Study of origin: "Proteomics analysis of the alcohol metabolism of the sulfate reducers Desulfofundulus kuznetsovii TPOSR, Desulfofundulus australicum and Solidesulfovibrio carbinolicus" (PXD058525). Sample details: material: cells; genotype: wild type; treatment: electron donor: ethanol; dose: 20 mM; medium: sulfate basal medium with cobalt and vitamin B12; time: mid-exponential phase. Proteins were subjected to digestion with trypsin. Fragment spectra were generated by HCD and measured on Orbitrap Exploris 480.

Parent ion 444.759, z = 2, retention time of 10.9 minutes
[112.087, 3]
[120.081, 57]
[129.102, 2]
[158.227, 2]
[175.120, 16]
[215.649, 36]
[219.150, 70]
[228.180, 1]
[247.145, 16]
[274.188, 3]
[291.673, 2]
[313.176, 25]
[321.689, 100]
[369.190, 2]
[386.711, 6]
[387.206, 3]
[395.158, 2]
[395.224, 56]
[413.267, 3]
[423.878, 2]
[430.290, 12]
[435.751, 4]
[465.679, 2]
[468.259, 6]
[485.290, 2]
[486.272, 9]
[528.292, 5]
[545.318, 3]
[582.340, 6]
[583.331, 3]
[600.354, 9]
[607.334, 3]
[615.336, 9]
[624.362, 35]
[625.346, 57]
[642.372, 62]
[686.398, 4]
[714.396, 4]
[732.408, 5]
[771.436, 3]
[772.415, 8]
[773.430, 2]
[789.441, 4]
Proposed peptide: VFPDRVR (0.99)
Share of listed intensity explained: 85% | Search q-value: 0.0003 | Order not shown by the fragments: none
Ion assignments: imm(R-NH3) at 112.087; imm(F) at 120.081; y1+ at 175.120; a2+ at 219.150; b2+ at 247.145; y2+ at 274.188; y5-NH3++ at 313.176; y5++ at 321.689; PDR internal at 369.190; y6-NH3++ at 386.711; y6++ at 395.224; y3-NH3+ at 413.267; y3+ at 430.290; precursor-H2O++ at 435.751; PDRV internal at 468.259; y4-NH3+ at 528.292; y4+ at 545.318; y5-H2O+ at 624.362; y5-NH3+ at 625.346; y5+ at 642.372; a6+ at 686.398; b6+ at 714.396; y6-H2O+ at 771.436; y6-NH3+ at 772.415; y6+ at 789.441